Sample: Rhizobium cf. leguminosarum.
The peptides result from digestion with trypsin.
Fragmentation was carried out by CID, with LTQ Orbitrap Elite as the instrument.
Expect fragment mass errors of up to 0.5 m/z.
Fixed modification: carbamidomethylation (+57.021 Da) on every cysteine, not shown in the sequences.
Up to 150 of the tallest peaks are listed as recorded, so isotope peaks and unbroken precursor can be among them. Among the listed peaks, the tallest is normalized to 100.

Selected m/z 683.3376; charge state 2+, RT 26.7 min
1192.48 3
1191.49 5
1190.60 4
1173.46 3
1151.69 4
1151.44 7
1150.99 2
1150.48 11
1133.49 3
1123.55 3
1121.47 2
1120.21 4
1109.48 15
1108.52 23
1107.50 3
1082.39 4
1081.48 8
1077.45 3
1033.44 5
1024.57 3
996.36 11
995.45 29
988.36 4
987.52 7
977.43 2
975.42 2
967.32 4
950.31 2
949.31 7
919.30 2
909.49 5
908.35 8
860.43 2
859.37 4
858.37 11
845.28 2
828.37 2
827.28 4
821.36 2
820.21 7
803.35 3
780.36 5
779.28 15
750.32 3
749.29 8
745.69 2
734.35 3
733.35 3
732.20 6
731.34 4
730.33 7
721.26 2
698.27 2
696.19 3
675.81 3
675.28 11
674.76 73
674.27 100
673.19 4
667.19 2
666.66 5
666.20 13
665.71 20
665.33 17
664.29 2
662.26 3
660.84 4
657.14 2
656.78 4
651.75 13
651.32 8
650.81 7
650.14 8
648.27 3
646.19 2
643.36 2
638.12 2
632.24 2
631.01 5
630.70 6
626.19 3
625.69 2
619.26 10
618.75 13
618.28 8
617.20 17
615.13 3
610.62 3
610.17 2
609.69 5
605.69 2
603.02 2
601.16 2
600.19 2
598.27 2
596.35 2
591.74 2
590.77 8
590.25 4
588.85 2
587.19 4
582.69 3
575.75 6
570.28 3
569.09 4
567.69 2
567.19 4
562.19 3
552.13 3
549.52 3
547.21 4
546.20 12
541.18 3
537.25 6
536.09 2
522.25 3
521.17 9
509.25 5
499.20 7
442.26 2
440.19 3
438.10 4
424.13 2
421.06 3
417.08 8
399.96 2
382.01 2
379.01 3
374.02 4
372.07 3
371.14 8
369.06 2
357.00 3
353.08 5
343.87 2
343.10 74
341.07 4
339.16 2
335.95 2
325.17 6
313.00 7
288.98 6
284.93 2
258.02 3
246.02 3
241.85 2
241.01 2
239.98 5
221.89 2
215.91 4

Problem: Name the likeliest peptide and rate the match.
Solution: EKLSEEEFQAR
Confidence: 99%
Runners-up: none in contention

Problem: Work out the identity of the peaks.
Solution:
- 246.02: y2 +AR
- 521.17: y4 +FQ
- 650.14: y5 +E
- 779.28: y6 +E
- 908.35: y7 +E
- 995.45: y8 +S
- 1108.52: y9 +L
- 618.75: y10(2+) +K
- 258.02: b2 +EK
- 371.14: b3 +L
- 587.19: b5 +SE
- 845.28: b7 +EE
- 1191.49: b10 +FQA
- 440.19: b4-H2O
- 698.27: b6-H2O
- 827.28: b7-H2O
- 1173.46: b10-H2O
- 343.10: a3
- 674.27: parent-H2O(2+)
- 372.07: b3 isotope
- 522.25: y4 isotope
- 780.36: y6 isotope
- 909.49: y7 isotope
- 996.36: y8 isotope
- 1109.48: y9 isotope
- 1192.48: b10 isotope

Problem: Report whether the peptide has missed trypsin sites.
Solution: Cleavage did not occur after K2; the total is 1.

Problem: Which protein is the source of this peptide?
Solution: Glutamate--tRNA ligase (gltX, B5ZQW4, Rhizobium leguminosarum), residues 330 to 340 (not unique: other genes encoding it, 1).

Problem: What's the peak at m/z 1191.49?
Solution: m/z 1191.49 is identified as b10, representing the first 10 residues (EKLSEEEFQA), charge 1+.